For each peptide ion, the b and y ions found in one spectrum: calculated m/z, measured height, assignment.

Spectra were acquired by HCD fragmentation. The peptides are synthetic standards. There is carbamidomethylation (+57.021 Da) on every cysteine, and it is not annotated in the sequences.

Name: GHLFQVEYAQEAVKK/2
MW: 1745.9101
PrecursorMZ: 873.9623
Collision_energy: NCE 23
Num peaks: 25
147.113 12 y1
195.088 79 b2
275.208 44 y2
308.172 100 b3
374.276 10 y3
445.313 15 y4
455.240 38 b4
583.299 47 b5
682.367 53 b6
687.328 15 b12²⁺
702.414 14 y6
773.452 18 y7
776.922 79 y13²⁺
811.410 31 b7
845.452 10 y14²⁺
936.515 25 y8
974.473 27 b8
1045.510 17 b9
1065.557 60 y9
1164.626 41 y10
1292.684 37 y11
1302.611 13 b11
1439.753 63 y12
1472.717 19 b13
1552.837 21 y13

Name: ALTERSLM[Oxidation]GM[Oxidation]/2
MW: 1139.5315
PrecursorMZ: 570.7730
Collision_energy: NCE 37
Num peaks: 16
166.053 89 y1
185.128 54 b2
223.075 100 y2
286.176 8 b3
370.110 26 y3
415.219 5 b4
483.194 2 y4
571.320 26 b5
658.352 25 b6
726.327 12 y6
771.436 40 b7
855.370 12 y7
918.471 38 b8
956.418 56 y8
975.493 16 b9
1069.502 2 y9

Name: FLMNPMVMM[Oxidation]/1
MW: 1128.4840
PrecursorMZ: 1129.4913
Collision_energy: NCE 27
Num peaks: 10
166.053 21 y1
261.160 10 b2
297.094 12 y2
506.243 29 b4
603.296 9 b5
624.255 100 y5
734.336 22 b6
738.298 15 y6
833.405 38 b7
964.445 15 b8

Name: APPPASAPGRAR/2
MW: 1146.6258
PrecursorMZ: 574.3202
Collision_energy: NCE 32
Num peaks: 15
169.097 49 b2
175.119 7 y1
266.150 12 b3
434.240 4 b5
441.749 12 y9²⁺
490.275 100 y10²⁺
538.802 85 y11²⁺
556.331 8 y5
592.309 3 b7
627.369 4 y6
714.401 4 y7
785.438 3 y8
882.490 36 y9
973.521 3 b11
979.543 84 y10

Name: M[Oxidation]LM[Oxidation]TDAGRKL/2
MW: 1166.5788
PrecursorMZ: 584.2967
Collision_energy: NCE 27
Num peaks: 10
261.127 40 b2
408.162 32 b3
454.237 29 y8²⁺
518.749 43 b9²⁺
544.357 52 y5
624.237 16 b5
659.383 45 y6
760.431 85 y7
907.467 100 y8
1020.551 24 y9

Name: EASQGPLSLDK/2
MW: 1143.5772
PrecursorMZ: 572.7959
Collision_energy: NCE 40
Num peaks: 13
147.113 70 y1
201.087 31 b2
262.140 74 y2
288.119 4 b3
336.700 6 y6²⁺
375.224 41 y3
429.240 5 y8²⁺
462.256 100 y4
575.340 11 y5
672.393 43 y6
729.414 94 y7
857.473 4 y8
944.505 17 y9